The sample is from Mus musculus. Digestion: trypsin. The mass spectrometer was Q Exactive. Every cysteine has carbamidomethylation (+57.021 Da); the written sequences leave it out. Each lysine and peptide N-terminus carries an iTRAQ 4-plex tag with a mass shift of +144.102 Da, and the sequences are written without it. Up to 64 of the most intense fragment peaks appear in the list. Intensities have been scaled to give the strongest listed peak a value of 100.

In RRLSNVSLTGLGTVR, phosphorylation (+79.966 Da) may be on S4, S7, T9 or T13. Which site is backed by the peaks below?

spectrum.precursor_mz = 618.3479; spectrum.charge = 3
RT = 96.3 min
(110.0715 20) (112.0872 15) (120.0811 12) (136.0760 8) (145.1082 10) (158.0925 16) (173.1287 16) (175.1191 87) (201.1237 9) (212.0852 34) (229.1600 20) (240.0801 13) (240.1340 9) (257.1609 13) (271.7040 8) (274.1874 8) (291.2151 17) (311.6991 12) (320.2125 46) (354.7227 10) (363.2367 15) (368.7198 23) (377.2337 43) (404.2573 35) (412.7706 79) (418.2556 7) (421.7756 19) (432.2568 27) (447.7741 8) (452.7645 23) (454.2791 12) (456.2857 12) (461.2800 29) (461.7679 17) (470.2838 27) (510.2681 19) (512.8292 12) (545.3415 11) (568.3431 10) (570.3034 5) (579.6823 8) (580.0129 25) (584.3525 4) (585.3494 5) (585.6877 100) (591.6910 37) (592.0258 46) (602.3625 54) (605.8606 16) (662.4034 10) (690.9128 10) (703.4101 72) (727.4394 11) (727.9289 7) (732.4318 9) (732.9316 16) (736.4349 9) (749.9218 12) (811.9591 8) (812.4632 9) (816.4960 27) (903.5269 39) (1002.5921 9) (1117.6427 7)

With the modification on S4 there is a fit to y9 at 903.5269 and y10 at 1002.5921; with it on S7 there is not. On the basis of y7 at 703.4101, y8 at 816.4960 and y9 at 903.5269, the site that fits is S4, not T9. There is a fit between y6 at 602.3625, y7 at 703.4101 and y9 at 903.5269 and S4, and none between y6 at 602.3625, y7 at 703.4101 and y9 at 903.5269 and T13. The site is S4, that is, RRLS[Phospho]NVSLTGLGTVR.

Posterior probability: 99%
Identified fragments: 585.6877 (parent-H3PO4+++), 175.1191 (y1), 703.4101 (y7), 602.3625 (y6), 320.2125 (b4-H3PO4++), 377.2337 (b5-H3PO4++), 903.5269 (y9), 432.2568 (y4), 816.4960 (y8), 470.2838 (b7-H3PO4++), 229.1600 (b2++), 510.2681 (b7-H2O++), 605.8606 (b10-H3PO4++), 158.0925 (y1-NH3), 173.1287 (int. SL-CO), 112.0872 (immonium R-NH3), 257.1609 (y2-NH3), 545.3415 (y5), 690.9128 (b12-H3PO4++), 662.4034 (b11-H3PO4++), 145.1082 (intact tag), 201.1237 (int. SL), 1002.5921 (y10), 274.1874 (y2), 727.9289 (y14-H3PO4++), 584.3525 (y6-H2O)